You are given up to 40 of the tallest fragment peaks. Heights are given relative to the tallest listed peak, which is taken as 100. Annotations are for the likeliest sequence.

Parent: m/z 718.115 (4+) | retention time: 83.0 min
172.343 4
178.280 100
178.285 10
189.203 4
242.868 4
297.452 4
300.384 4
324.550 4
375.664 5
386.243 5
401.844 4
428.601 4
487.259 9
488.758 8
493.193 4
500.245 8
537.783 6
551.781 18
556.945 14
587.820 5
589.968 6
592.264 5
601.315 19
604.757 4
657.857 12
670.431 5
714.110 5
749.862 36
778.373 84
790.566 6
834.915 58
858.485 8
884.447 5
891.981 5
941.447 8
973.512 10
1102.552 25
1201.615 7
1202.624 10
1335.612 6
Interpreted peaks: 487.26 is b9^2; 500.25 is y12^3; 551.78 is b10^2; 556.95 is y14^3; 589.97 is y15^3; 601.32 is b11^2; 657.86 is b12^2; 749.86 is y12^2; 778.37 is y13^2; 834.92 is y14^2; 858.49 is b8; 884.45 is y15^2; 973.51 is b9; 1102.55 is b10; 1201.62 is b11; 1202.62 is b11 M+1
Candidates:
1. AGALREFLDEVLGPNDDITRFEYTK - 0.90
Modified residues: none
Elemental formula: C128H197N33O42
Matched intensity: 60%
Bond coverage: 6 of 24
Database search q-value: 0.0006
Protein: L-threonine dehydratase biosynthetic IlvA (ilvA, P37946)
Residues: 349-373
Protein's organism: Bacillus subtilis
Precursor neutral mass: 2868.431 Da
Order taken from the database: A1-L8, P14-K25

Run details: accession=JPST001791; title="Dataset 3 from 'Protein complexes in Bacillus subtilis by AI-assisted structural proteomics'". Source species: Bacillus subtilis subsp. subtilis str. 168. Cells crosslinked in suspension with DSSO, lysed; soluble proteome fractionated by protein SEC into pools; tryptic digestion; crosslinked peptides enriched by SCX and separated by peptide SEC; Orbitrap Fusion Lumos or Q Exactive HF LC-MS/MS. Digestion of the proteins employed trypsin. The instrument was Orbitrap Fusion Lumos.